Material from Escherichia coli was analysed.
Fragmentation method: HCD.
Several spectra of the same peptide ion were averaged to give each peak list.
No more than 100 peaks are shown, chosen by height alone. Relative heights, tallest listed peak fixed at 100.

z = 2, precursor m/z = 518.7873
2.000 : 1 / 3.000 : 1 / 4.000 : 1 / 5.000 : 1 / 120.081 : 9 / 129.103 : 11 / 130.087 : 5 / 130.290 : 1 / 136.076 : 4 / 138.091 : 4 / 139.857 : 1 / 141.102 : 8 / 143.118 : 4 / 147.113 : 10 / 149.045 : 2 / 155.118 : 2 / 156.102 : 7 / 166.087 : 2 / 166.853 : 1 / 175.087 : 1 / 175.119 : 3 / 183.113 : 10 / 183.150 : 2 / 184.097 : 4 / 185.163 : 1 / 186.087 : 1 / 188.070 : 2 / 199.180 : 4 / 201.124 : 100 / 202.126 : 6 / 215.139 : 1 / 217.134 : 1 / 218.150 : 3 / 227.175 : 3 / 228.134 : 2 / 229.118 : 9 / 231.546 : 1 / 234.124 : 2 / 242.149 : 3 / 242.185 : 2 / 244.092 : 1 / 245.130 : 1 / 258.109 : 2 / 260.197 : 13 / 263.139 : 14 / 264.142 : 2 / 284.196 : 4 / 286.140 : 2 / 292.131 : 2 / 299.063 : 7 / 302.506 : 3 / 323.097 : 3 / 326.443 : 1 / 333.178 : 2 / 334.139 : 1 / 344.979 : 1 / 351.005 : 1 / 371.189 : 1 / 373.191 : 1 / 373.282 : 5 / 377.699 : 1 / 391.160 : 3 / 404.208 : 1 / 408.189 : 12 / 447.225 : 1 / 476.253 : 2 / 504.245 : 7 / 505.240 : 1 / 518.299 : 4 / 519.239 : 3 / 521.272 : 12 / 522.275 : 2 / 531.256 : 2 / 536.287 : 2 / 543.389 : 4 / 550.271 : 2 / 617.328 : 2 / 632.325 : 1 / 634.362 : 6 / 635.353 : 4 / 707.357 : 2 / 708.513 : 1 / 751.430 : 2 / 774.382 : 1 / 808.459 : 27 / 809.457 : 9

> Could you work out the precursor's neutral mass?
1035.560 Da, from (m/z − 1.00728) × 2.

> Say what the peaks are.
y1 +K	147.113
y2 +L	260.197
y3 +L	373.282
y5 +GL	543.389
y6 +Y(+44.99)	751.430
y7 +G	808.459
b2 +DL	229.118
b3 +G	286.140
y1-H2O	129.103
y1-NH3	130.087
y2-H2O	242.185
a2	201.124
internal LL-CO	199.180
internal LL	227.175
internal GLL	284.196
internal GY(+44.99)G	323.097
immonium Y	136.076
a2 13C	202.126
y7 13C	809.457

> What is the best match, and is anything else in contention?
DLGY(+44.99)GLLLK [near certain]